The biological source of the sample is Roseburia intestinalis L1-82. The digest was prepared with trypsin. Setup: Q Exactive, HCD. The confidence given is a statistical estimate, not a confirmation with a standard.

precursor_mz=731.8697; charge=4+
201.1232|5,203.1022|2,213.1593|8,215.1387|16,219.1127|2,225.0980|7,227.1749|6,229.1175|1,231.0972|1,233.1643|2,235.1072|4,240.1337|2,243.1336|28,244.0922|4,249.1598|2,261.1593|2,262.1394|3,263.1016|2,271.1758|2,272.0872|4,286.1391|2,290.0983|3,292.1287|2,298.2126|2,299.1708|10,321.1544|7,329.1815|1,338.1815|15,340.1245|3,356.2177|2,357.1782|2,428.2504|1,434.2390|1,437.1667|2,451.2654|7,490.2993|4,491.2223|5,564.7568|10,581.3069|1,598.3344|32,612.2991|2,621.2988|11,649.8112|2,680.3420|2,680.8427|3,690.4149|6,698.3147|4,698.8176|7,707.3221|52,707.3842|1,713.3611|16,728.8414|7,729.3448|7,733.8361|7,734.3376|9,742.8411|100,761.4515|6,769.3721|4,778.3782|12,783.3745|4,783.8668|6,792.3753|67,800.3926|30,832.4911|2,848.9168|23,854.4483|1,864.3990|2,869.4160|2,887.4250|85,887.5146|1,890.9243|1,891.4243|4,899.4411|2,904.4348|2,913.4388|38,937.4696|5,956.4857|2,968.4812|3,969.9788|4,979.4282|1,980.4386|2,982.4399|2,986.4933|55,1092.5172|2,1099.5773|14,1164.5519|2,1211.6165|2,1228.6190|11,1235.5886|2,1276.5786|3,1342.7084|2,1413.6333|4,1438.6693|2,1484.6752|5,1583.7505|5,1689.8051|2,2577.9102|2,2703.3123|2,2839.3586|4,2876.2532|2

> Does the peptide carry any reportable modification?
No reportable modification.

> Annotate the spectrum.
| m/z | ion |
|---|---|
| 338.1815 | y2 +YR |
| 451.2654 | y3 +L |
| 598.3344 | y4 +F |
| 713.3611 | y5 +D |
| 800.3926 | y6 +S |
| 887.4250 | y7 +S |
| 986.4933 | y8 +V |
| 1099.5773 | y9 +I |
| 1228.6190 | y10 +E |
| 225.0980 | b2 +HS |
| 340.1245 | b3 +D |
| 491.2223 | b8^2+ |
| 564.7568 | b9^2+ +F |
| 621.2988 | b10^2+ +L |
| 649.8112 | b11^2+ +G |
| 1413.6333 | b12 +D |
| 707.3221 | b12^2+ |
| 1484.6752 | b13 +A |
| 742.8411 | b13^2+ |
| 1583.7505 | b14 +V |
| 792.3753 | b14^2+ |
| 848.9168 | b15^2+ +L |
| 913.4388 | b16^2+ +E |
| 969.9788 | b17^2+ +I |
| 321.1544 | y2-NH3 |
| 434.2390 | y3-NH3 |
| 581.3069 | y4-NH3 |
| 869.4160 | y7-H2O |
| 968.4812 | y8-H2O |
| 612.2991 | b10-H2O^2+ |
| 698.3147 | b12-H2O^2+ |
| 733.8361 | b13-H2O^2+ |
| 783.8668 | b14-NH3^2+ |
| 904.4348 | b16-H2O^2+ |
| 213.1593 | int. VL |
| 215.1387 | int. LE-CO |
| 233.1643 | int. FL-CO |
| 235.1072 | int. DF-CO |
| 243.1336 | int. LE |
| 244.0922 | int. NE |
| 261.1593 | int. FL |
| 263.1016 | int. DF |
| 272.0872 | int. SSD-H2O |
| 286.1391 | int. LGD |
| 290.0983 | int. SSD |
| 356.2177 | int. LEI |
| 357.1782 | int. LGDA |
| 437.1667 | int. SSDF |
| 734.3376 | b13-H2O^2+ isotope |

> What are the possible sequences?
HSDNERLEFLGDAVLEIVSSDFLYR
Certainty: almost certain, 99%

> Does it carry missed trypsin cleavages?
Missed sites: 1, after R6.

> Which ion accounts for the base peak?
m/z 742.8411: b13^2+, the first 13 residues (HSDNERLEFLGDA), charge 2+.

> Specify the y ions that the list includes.
y2, y3, y4, y5, y6, y7, y8, y9 and y10.